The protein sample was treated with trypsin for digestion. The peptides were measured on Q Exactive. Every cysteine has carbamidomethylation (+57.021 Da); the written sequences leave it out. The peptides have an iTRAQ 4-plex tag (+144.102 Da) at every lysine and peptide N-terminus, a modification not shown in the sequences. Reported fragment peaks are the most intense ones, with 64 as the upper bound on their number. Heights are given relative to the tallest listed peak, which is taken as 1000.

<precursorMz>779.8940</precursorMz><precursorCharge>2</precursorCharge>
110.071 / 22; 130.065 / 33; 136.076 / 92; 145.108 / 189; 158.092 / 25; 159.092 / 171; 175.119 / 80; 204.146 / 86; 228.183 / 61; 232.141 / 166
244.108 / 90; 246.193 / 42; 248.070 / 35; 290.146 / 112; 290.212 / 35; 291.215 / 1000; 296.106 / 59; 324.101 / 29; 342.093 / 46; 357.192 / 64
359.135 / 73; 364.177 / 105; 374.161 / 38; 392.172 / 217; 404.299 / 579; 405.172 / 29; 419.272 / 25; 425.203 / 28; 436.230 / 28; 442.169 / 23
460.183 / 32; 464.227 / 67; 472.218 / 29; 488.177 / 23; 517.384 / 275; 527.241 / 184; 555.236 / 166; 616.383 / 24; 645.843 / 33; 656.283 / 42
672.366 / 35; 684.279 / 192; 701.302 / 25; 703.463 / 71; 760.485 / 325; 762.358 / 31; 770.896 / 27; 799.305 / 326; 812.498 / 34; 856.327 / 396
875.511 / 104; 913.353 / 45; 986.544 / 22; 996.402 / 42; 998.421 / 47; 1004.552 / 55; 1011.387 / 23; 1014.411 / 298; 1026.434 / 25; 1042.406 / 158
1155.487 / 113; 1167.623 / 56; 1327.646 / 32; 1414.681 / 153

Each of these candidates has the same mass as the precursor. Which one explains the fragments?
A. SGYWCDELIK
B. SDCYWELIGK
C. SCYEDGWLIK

Selected: C, SCYEDGWLIK.

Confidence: 0.99
Identified fragments:
m/z 136.076: immonium Y
m/z 145.108: whole tag
m/z 159.092: immonium W
m/z 204.146: a1
m/z 232.141: b1
m/z 244.108: internal GW
m/z 291.215: y1
m/z 296.106: internal CY-CO
m/z 324.101: internal CY
m/z 357.192: internal GWL
m/z 359.135: internal DGW
m/z 364.177: a2
m/z 374.161: b2-H2O
m/z 392.172: b2
m/z 404.299: y2
m/z 472.218: internal DGWL
m/z 488.177: internal EDGW
m/z 517.384: y3
m/z 527.241: a3
m/z 555.236: b3
m/z 656.283: a4
m/z 684.279: b4
m/z 703.463: y4
m/z 760.485: y5
m/z 770.896: precursor-H2O²⁺
m/z 799.305: b5
m/z 856.327: b6
m/z 875.511: y6
m/z 986.544: y7-H2O
m/z 1004.552: y7
m/z 1014.411: a7
m/z 1042.406: b7
m/z 1155.487: b8
m/z 1167.623: y8
m/z 1327.646: y9